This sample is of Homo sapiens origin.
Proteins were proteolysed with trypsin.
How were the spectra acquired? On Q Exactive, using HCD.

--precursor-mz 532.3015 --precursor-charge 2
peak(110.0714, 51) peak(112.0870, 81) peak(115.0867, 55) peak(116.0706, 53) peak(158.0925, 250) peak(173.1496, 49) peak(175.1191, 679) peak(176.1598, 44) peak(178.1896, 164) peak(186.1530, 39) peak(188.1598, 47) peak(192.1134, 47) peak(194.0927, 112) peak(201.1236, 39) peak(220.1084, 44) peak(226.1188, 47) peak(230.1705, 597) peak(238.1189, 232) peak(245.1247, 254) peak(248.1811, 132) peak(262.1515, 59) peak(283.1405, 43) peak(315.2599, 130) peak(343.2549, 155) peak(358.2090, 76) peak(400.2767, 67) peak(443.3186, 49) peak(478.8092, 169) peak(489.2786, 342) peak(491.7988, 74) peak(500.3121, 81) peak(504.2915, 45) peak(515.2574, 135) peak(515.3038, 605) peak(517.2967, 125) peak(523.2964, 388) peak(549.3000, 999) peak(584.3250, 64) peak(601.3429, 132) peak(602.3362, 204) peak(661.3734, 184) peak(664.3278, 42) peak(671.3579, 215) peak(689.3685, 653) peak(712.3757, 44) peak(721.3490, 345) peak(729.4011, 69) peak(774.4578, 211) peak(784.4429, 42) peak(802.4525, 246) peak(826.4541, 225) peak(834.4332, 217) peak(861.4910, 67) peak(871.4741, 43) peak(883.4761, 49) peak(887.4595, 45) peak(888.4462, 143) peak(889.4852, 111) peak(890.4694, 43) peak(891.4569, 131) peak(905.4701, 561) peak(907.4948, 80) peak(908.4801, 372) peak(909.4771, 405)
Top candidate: [TMT6plex]-LGDSSLSR, 0.99
Elemental formula: C41[13C]4H79N12[15N]O16
Calculated monoisotopic mass: 1062.5872 Da
Backbone bonds with an ion: 7 of 7
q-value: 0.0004
Protein match: Eukaryotic translation initiation factor 3 subunit A (EIF3A, Q14152)
Precursor neutral mass: 1062.588 Da
Identified fragments:
y1 175.1191
y2 262.1515
y5 549.3000
y6 664.3278
y7 721.3490
b1 343.2549
b2 400.2767
b3 515.3038
b4 602.3362
b5 689.3685
b6 802.4525
b7 889.4852
y1-NH3 158.0925
y2-NH3 245.1247
y3-NH3 358.2090
b4-H2O 584.3250
b5-H2O 671.3579
b6-H2O 784.4429
b7-H2O 871.4741
a1 315.2599
a5 661.3734
a6 774.4578
a7 861.4910
precursor-H2O++ 523.2964
internal SL 201.1236
imm(R-NH3) 112.0870
tag ion 230.1705